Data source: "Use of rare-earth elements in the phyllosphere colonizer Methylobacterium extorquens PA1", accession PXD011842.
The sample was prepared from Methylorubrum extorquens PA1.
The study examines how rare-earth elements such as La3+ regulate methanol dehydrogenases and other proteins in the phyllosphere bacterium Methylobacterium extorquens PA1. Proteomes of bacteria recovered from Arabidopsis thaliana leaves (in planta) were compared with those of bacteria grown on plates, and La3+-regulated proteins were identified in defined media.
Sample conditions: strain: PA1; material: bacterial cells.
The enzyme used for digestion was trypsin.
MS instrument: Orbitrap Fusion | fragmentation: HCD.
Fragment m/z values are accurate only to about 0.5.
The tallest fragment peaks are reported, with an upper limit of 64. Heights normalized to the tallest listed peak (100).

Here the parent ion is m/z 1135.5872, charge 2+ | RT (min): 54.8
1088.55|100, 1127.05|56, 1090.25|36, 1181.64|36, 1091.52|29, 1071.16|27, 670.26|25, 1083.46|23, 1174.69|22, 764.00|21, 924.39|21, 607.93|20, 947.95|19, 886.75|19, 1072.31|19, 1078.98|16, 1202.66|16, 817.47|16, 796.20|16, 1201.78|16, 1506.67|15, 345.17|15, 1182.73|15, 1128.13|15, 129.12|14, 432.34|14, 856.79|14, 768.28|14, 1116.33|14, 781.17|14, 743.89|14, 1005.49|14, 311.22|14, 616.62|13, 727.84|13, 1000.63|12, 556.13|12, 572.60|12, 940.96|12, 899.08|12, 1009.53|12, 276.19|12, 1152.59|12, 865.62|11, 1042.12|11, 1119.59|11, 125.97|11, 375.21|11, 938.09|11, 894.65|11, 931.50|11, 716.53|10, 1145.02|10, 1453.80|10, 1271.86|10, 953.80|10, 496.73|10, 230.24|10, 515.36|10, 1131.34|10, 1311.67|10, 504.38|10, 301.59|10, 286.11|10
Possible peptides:
#1 VWVFKGEILEHDPMAQDKK (prob. 0.90)
PTMs: none; Calculated monoisotopic mass: 2269.1565 Da; Explained intensity: 19%; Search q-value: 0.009; Measured neutral mass: 2269.160 Da
Assigned peaks:
1088.55|100 <?>, 1127.05|56 <prec-H2O++>, 1090.25|36 <?>, 1181.64|36 <y10-NH3>, 1091.52|29 <?>, 1071.16|27 <?>, 670.26|25 <?>, 1083.46|23 <?>, 1174.69|22 <?>, 764.00|21 <?>, 924.39|21 <?>, 607.93|20 <?>, 947.95|19 <?>, 886.75|19 <?>, 1072.31|19 <?>, 1078.98|16 <?>, 1202.66|16 <?>, 817.47|16 <y7>, 796.20|16 <?>, 1201.78|16 <b10>, 1506.67|15 <?>, 345.17|15 <?>, 1182.73|15 <y10-NH3 M+1>, 1128.13|15 <?>, 129.12|14 <y1-H2O>, 432.34|14 <?>, 856.79|14 <?>, 768.28|14 <?>, 1116.33|14 <?>, 781.17|14 <?>, 743.89|14 <?>, 1005.49|14 <?>, 311.22|14 <?>, 616.62|13 <?>, 727.84|13 <?>, 1000.63|12 <?>, 556.13|12 <?>, 572.60|12 <?>, 940.96|12 <?>, 899.08|12 <?>, 1009.53|12 <?>, 276.19|12 <?>, 1152.59|12 <?>, 865.62|11 <?>, 1042.12|11 <?>, 1119.59|11 <?>, 125.97|11 <?>, 375.21|11 <?>, 938.09|11 <?>, 894.65|11 <?>, 931.50|11 <a8>, 716.53|10 <?>, 1145.02|10 <?>, 1453.80|10 <b12>, 1271.86|10 <?>, 953.80|10 <?>, 496.73|10 <?>, 230.24|10 <?>, 515.36|10 <?>, 1131.34|10 <?>, 1311.67|10 <y11>, 504.38|10 <a4>, 301.59|10 <?>, 286.11|10 <b2>